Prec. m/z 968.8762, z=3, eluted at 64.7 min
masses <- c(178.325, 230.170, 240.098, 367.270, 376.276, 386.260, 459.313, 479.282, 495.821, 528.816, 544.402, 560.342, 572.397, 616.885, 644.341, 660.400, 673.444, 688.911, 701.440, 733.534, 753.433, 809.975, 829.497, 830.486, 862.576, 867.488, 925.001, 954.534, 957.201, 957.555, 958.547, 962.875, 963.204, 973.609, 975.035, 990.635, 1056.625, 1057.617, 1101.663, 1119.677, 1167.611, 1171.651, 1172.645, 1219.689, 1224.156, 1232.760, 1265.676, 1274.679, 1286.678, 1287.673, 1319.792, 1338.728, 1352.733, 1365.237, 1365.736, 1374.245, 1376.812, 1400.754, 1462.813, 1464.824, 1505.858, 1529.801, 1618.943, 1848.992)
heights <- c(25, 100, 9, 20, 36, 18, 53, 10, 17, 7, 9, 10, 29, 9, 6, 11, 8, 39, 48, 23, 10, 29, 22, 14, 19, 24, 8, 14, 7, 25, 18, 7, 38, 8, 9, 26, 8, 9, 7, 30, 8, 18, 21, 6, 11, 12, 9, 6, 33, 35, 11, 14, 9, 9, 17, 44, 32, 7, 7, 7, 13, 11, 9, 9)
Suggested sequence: TK[TMT6plex]LEQQVDDLEGSLEQEK[TMT6plex]K[TMT6plex]
Confidence in the match: almost certain
Formula: C117[13C]12H217N28[15N]3O43; Mass error: +0.3 ppm; Explained intensity: 75%; Bonds covered: 17 of 18; Neutral mass: 2903.607 Da; Order taken from the database: T1-K2
Fragment annotation: y1 at 376.28 | y2 at 733.53 | y2++ at 367.27 | y3 at 862.58 | y4 at 990.64 | y4++ at 495.82 | y5 at 1119.68 | y5++ at 560.34 | y6 at 1232.76 | y6++ at 616.89 | y7 at 1319.79 | y7++ at 660.40 | y8 at 1376.81 | y8++ at 688.91 | y9 at 1505.86 | y9++ at 753.43 | y10 at 1618.94 | y10++ at 809.98 | y11++ at 867.49 | y12 at 1848.99 | y12++ at 925.00 | b2 at 459.31 | b3 at 572.40 | b4 at 701.44 | b5 at 829.50 | b6 at 957.56 | b6++ at 479.28 | b7 at 1056.63 | b7++ at 528.82 | b8 at 1171.65 | b9 at 1286.68 | y4-NH3 at 973.61 | y5-H2O at 1101.66 | a3 at 544.40 | a4 at 673.44 | prec-H2O+++ at 962.88 | prec-NH3+++ at 963.20 | cleaved tag at 230.17 | b8 isotope at 1172.65 | b9 isotope at 1287.67

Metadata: The sample analysed here came from Mus musculus. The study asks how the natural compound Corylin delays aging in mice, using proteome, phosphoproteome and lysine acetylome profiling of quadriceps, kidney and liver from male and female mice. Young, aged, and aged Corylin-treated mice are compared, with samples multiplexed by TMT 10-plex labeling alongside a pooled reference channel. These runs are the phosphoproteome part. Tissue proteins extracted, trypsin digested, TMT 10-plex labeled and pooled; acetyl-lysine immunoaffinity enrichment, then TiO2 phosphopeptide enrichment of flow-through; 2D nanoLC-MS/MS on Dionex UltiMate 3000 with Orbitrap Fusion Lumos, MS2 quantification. Proteins were proteolysed with trypsin. Measured on Orbitrap Fusion Lumos.